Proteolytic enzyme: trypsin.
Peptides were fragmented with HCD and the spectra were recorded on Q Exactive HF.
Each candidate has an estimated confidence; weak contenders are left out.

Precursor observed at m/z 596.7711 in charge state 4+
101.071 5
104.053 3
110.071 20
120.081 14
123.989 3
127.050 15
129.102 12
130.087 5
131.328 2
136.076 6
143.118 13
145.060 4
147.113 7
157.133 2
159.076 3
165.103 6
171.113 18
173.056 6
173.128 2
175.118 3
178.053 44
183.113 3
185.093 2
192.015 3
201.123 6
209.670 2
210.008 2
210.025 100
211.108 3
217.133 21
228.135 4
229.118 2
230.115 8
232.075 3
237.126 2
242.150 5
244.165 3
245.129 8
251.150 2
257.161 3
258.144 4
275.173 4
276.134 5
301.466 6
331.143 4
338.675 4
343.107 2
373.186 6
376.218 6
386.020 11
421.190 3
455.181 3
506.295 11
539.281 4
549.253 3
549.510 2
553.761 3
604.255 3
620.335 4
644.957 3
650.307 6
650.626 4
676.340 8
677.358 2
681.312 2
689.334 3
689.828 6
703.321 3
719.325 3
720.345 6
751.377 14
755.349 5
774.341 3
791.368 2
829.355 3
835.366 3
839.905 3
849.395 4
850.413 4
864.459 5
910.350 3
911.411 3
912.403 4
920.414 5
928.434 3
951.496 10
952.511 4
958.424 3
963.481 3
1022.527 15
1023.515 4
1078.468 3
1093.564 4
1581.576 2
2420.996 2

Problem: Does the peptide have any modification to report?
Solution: Yes, it is modified: carbamidomethylation on C6 and deamidation on N15.

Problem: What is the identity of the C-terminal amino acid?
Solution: K (lysine).

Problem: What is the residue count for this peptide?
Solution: 20 amino acid residues.

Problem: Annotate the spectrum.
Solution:
| m/z | ion |
|---|---|
| 147.113 | y1 |
| 275.173 | y2 |
| 376.218 | y3 |
| 539.281 | y4 |
| 676.340 | y5 |
| 338.675 | y5++ |
| 791.368 | y6 |
| 928.434 | y7 |
| 689.828 | y11++ |
| 755.349 | y12++ |
| 920.414 | y15++ |
| 553.761 | y18++++ |
| 173.056 | b2 |
| 129.102 | y1-H2O |
| 130.087 | y1-NH3 |
| 257.161 | y2-H2O |
| 258.144 | y2-NH3 |
| 774.341 | y6-NH3 |
| 681.312 | y11-NH3++ |
| 145.060 | a2 |
| 331.143 | internal C[+57.0215]AV |
| 373.186 | internal PFQ |
| 604.255 | internal PFQC[+57.0215]A |
| 703.321 | internal PFQC[+57.0215]AV |
| 101.071 | imm Q |
| 104.053 | imm M |
| 110.071 | imm H |
| 120.081 | imm F |
| 136.076 | imm Y |

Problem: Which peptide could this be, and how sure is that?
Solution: GDPFQC[+57.0215]AVMHEALHN[+0.9840]HYTQK, probability 0.99